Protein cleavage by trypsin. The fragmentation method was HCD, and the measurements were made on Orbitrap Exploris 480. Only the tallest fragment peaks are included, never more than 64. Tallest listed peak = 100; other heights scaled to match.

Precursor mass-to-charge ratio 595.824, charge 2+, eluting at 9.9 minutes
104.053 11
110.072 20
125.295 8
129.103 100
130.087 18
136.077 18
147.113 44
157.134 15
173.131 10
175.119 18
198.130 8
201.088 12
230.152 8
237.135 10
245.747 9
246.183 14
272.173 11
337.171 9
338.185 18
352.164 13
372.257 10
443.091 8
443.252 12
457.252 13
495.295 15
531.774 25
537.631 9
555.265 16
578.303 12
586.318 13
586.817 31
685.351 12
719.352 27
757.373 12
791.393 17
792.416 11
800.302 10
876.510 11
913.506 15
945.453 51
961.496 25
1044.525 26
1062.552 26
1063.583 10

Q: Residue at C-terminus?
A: Lysine, K.

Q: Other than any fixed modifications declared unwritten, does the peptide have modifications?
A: Modifications to report: none.

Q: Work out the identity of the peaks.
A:
147.11,y1+ +K
555.27,y4+ +NYM
791.39,y6+ +HV
961.50,y8+ +GI
1062.55,y9+ +T
531.77,y9++
230.15,b2+ +KT
913.51,b8+
457.25,b8++
1044.53,b9+ +M
129.10,y1-H2O+
130.09,y1-NH3+
586.82,parent-H2O++
104.05,immonium M
110.07,immonium H
136.08,immonium Y

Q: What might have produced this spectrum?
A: KTGIHVNYMK - 99%

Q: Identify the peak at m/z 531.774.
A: The identity of the m/z 531.774 peak is y9++: the last 9 residues (TGIHVNYMK), charge 2+.

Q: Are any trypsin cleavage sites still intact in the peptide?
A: The count is 1, after K1.

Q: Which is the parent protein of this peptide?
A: Family 1 extracellular solute-binding protein (DEACI_1562, A0A8S0W7L6), residues 69 to 78.